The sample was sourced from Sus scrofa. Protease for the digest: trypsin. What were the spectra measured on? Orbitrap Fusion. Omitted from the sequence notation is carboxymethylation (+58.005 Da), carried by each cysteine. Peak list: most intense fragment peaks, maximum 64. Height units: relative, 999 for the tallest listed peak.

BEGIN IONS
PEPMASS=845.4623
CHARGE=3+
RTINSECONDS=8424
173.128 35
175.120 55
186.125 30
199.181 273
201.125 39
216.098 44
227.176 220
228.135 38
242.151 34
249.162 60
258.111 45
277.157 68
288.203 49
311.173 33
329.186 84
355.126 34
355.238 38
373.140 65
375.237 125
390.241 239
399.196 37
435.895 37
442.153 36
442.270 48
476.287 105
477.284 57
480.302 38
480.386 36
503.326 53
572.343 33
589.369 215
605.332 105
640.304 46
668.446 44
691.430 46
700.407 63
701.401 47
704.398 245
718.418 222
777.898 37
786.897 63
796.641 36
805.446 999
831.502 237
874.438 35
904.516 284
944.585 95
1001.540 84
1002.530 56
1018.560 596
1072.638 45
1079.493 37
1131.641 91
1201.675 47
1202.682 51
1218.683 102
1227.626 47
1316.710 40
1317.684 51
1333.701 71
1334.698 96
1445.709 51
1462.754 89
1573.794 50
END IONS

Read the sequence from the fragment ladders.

Precursor m/z = 845.4623, charge = 3+, neutral mass = 2533.365 Da.

Start at 19.018 (water plus a proton) and follow the y series from the C-terminus:
y1 175.120: +156.102 = R
y2 288.203: +113.083 = L/I
y3 375.237: +87.034 = S
y4 476.287: +101.050 = T
y5 589.369: +113.082 = L/I
y6 704.398: +115.029 = D
y7 805.446: +101.048 = T
y8 904.516: +99.070 = V
y9 1018.560: +114.044 = N
y10 1131.641: +113.081 = L/I
y11 1218.683: +87.042 = S
y12 1333.701: +115.018 = D
y13 1462.754: +129.053 = E
MH+ - last y ion: 1071.62 = a gap (residues unknown)

b ions in order from the N-terminus, measured from a proton (1.007):
b2 227.176: +226.169 = tentatively L/I + L/I
b3 390.241: +163.065 = Y
b4 503.326: +113.085 = L/I
b6 718.418: +215.092 = a gap consistent with N + T, or Q + S
b7 831.502: +113.084 = L/I
b8 944.585: +113.083 = L/I
b9 1072.638: +128.053 = Q
b11 1316.710: +244.072 = a gap consistent with D + E, or M(+15.99) + P

What the steps support is [226.169 Da]YL[215.092 Da]LLQEDSLNVTDLTSLR; they leave the rest open. Leu and Ile weigh the same, so both are written L.

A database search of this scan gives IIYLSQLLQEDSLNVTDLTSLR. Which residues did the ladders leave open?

- II: calculated 226.168, observed 226.169
- SQ: calculated 215.091, observed 215.092
Calculated mass 2533.364 Da; observed 2533.365 Da.

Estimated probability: 0.99
Interpreted peaks:
  175.120 y1 +R
  288.203 y2 +L
  375.237 y3 +S
  476.287 y4 +T
  589.369 y5 +L
  704.398 y6 +D
  805.446 y7 +T
  904.516 y8 +V
  1018.560 y9 +N
  1131.641 y10 +L
  1218.683 y11 +S
  1333.701 y12 +D
  1462.754 y13 +E
  227.176 b2 +II
  390.241 b3 +Y
  503.326 b4 +L
  718.418 b6 +SQ
  831.502 b7 +L
  944.585 b8 +L
  1072.638 b9 +Q
  1316.710 b11 +ED
  1001.540 y9-NH3
  1445.709 y13-NH3
  786.897 y14-H2O++
  572.343 b5-H2O
  700.407 b6-H2O
  199.181 a2
  173.128 LS-CO internal
  201.125 LS internal
  216.098 SQ internal
  228.135 LN internal
  242.151 QL internal
  249.162 IY-CO internal
  258.111 QE internal
  277.157 IY internal
  311.173 LSQ-H2O internal
  329.186 LSQ internal
  355.126 QED-H2O internal
  355.238 QLL internal
  373.140 QED internal
  442.270 LSQL internal
  1334.698 y12 M+1